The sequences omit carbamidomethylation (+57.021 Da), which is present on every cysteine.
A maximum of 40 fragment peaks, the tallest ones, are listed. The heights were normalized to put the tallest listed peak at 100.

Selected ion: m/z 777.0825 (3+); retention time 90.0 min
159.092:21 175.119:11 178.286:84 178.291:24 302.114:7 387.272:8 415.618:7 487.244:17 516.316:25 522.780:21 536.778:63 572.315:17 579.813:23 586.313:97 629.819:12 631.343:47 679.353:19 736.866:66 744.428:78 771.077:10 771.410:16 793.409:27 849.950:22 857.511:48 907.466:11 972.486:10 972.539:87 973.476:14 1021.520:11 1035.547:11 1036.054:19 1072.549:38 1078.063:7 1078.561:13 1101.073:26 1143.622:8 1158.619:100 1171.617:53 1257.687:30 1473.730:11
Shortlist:
  KMVEREEAVVWDILDEVIR (confidence 99%)
PTMs: none; Calculated mass: 2328.2148 Da; Error: +4.7 ppm; Intensity explained: 85%; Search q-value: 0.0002; Protein: DNA-directed RNA polymerase subunit beta' (rpoC, P0A8T8); Residues: 399-417; Species: Escherichia coli; Residues the ladder does not order: V3-A8
Interpreted peaks:
y1: 175.119
y3: 387.272
y4: 516.316
y5: 631.343
y6: 744.428
y7: 857.511
y8: 972.539
y9: 1158.619
y9 2+: 579.813
y10: 1257.687
y17 2+: 1035.547
y18 2+: 1101.073
b8: 973.476
b8 2+: 487.244
b9: 1072.549
b9 2+: 536.778
b10: 1171.617
b10 2+: 586.313
b11 2+: 679.353
b12 2+: 736.866
b13 2+: 793.409
b14 2+: 849.950
b15 2+: 907.466
b17 2+: 1021.520
b18 2+: 1078.063
a10: 1143.622
p-H2O 3+: 771.077
p-NH3 3+: 771.410
int. WD: 302.114
W immonium: 159.092
y17 2+ isotope: 1036.054
b18 2+ isotope: 1078.561

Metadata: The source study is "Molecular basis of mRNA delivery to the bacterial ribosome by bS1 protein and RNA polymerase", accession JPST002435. Taxonomy: Escherichia coli. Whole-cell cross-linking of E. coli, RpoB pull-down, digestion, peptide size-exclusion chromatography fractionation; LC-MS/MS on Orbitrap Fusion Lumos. Proteolytic enzyme: trypsin. Spectra were acquired by HCD fragmentation; the instrument was Orbitrap Fusion Lumos.